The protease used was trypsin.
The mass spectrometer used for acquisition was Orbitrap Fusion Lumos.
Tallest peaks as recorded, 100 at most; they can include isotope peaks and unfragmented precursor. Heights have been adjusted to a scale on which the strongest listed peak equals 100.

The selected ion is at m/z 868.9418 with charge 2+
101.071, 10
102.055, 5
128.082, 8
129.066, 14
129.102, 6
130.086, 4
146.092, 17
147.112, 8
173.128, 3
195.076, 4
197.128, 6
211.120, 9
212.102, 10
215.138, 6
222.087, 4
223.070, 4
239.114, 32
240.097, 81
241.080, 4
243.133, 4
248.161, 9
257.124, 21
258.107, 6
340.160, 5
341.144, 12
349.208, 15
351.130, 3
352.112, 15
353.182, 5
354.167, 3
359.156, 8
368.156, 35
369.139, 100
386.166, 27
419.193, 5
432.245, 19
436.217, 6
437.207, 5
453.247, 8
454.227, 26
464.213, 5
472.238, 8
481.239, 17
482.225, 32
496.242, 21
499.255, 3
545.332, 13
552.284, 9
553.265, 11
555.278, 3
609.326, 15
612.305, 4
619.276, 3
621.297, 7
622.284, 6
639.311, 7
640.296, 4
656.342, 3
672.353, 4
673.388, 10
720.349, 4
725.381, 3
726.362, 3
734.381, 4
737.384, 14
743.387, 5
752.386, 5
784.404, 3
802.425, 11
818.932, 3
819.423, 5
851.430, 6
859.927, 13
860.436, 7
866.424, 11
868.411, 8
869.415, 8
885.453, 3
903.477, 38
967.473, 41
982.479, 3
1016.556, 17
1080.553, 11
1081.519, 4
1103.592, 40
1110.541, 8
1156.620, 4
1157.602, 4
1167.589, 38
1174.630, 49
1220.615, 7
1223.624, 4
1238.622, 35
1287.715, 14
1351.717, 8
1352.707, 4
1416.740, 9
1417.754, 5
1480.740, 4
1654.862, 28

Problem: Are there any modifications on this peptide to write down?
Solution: Yes. Modification entry: oxidation on M12.

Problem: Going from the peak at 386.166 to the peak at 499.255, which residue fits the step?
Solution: Difference 113.089, in line with leucine or isoleucine (L/I) (residue mass 113.084).

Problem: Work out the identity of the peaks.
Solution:
a1+: 101.071
Imm-E: 102.055
y1-H2O+: 129.102
y1-NH3+: 130.086
y1+: 147.112
int. IT-H2O: 197.128
int. IT: 215.138
b2-H2O+: 239.114
b2-NH3+: 240.097
int. EI: 243.133
y2+: 248.161
b2+: 257.124
int. QE: 258.107
int. TEQ-H2O: 341.144
y3+: 349.208
int. TEQ: 359.156
b3-H2O+: 368.156
b3-NH3+: 369.139
b3+: 386.166
y4-CH4SO+: 432.245
int. ITEQ: 472.238
b4-H2O+: 481.239
b4-NH3+: 482.225
y4+: 496.242
b4+: 499.255
y5-CH4SO+: 545.332
b5-NH3+: 553.265
y5+: 609.326
b6-H2O+: 639.311
b6-NH3+: 640.296
y6-CH4SO+: 673.388
y6+: 737.384
b7-H2O+: 752.386
y7-CH4SO+: 802.425
parent-H2O++: 859.927
parent-H2O++ isotope: 860.436
y7+: 866.424
y8-CH4SO+: 903.477
y8+: 967.473
b9-H2O+: 982.479
y9-CH4SO+: 1016.556
y9+: 1080.553
y10-CH4SO+: 1103.592
b10-H2O+: 1110.541
y10+: 1167.589
y11-CH4SO+: 1174.630
y11-H2O+: 1220.615
b11-H2O+: 1223.624
y11+: 1238.622
y12-CH4SO+: 1287.715
y12+: 1351.717
y13+: 1480.740

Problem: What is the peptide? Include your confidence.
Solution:
#1 QQEIASITEQLM(ox)TTK - 99%